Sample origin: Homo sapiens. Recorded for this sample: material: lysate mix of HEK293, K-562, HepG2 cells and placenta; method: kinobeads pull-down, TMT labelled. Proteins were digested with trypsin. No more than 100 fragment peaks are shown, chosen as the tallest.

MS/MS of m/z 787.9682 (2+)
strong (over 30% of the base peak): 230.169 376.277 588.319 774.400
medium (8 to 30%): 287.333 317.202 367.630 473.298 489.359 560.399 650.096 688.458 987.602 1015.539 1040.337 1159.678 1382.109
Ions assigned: 376.277 y1 | 489.359 y2 | 560.399 y3 | 688.458 y4 | 987.602 y6 | 1159.678 y8 | 317.202 b1 | 473.298 b3 | 588.319 b4 | 774.400 b5 | 1015.539 b7 | 230.169 cleaved tag
Top hit: [TMT6plex]-SVGDWLQAIK[TMT6plex]
Reliability: almost certain, 99%
PTMs: a TMT 6/10/11-plex tag on the N-terminus and a TMT 6/10/11-plex tag on K10; Molecular formula: C67[13C]8H121N15[15N]2O19; Calculated monoisotopic mass: 1573.9234 Da; Precursor error: -1.0 ppm; Cleavages seen: 9 of 9; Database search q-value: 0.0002; Protein: Ephrin type-A receptor 4 (EPHA4, P54764); Position in protein: 915-924; Species: Homo sapiens; Measured neutral mass: 1573.922 Da; Order taken from the database: none